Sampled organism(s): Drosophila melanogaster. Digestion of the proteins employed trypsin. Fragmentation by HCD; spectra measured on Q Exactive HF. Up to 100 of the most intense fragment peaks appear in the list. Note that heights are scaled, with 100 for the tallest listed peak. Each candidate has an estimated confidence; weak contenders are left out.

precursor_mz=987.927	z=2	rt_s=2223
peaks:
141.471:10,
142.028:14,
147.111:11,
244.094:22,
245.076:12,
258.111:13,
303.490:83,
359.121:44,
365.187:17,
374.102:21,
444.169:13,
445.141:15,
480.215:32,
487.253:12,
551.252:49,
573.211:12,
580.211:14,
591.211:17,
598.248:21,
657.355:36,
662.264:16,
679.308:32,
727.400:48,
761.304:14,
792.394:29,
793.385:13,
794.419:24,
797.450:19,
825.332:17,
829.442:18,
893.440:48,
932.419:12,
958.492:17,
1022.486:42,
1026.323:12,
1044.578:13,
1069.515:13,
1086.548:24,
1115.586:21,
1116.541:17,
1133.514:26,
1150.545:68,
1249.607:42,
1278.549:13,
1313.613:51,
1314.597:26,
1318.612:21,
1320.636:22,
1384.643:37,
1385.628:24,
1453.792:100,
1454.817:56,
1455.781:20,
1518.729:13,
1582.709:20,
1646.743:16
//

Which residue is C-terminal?
Lysine, K.

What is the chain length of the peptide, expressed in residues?
Length: 17 residues.

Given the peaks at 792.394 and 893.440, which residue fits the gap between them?
Between the peaks lies a gap of 101.046, matching threonine (T), for which the residue mass is 101.048.

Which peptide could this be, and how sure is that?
{"AEQDM(ox)AYQETLQADM(ox)AK": 0.99}

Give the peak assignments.
y(1)	147.11
y(3)	365.19
b(4)	444.17
y(4)	480.22
y(5)-CH4SO	487.25
y(5)	551.25
b(5)	591.21
b(6)-CH4SO	598.25
y(6)	679.31
y(7)	792.39
y(8)-CH4SO	829.44
y(8)	893.44
y(9)-CH4SO	958.49
y(9)	1022.49
y(10)-CH4SO	1086.55
y(10)-NH3	1133.51
y(10)	1150.55
y(11)-CH4SO	1249.61
b(11)-H2O	1278.55
y(11)	1313.61
y(12)	1384.64
y(14)-CH4SO	1582.71

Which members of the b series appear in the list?
b4 and b5.

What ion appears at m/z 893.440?
At m/z 893.440: y(8), corresponding to the last 8 residues (TLQADMAK), charge 1+.

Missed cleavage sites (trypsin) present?
None present.

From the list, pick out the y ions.
y1, y3, y4, y5, y6, y7, y8, y9, y10, y11 and y12.